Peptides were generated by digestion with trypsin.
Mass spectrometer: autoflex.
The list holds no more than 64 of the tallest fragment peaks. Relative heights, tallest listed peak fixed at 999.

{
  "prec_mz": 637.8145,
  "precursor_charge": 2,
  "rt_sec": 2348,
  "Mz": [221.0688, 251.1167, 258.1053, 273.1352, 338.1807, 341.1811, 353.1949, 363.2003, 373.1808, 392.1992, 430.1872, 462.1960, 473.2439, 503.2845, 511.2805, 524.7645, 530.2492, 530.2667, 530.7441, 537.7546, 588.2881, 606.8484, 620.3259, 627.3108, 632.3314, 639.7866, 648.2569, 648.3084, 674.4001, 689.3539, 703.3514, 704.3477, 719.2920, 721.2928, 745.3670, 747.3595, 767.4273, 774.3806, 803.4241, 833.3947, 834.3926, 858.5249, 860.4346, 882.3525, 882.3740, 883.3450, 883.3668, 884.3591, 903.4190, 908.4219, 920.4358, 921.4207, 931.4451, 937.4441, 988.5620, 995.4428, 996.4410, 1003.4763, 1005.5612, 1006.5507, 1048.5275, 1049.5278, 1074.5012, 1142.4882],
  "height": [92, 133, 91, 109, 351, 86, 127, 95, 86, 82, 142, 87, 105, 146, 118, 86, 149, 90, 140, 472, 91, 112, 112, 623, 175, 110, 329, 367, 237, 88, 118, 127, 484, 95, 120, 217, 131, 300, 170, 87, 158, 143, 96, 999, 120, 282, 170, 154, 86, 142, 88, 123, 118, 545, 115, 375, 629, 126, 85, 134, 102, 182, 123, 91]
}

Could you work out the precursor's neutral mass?
The m/z less the proton mass (1.00728), all multiplied by 2, is 1273.614 Da.

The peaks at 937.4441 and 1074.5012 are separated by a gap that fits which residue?
They sit 137.0571 apart, and that matches histidine (H) (residue mass 137.0589).

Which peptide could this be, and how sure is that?
SLHYFPYYGK 0.99

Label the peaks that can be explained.
y5 = 627.31; y6 = 774.38; y7 = 937.44; y8 = 1074.50; y8++ = 537.75; b3 = 338.18; b5 = 648.31; b6 = 745.37; b6++ = 373.18; b7 = 908.42

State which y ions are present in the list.
y5, y6, y7 and y8.

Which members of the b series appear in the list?
b3, b5, b6 and b7.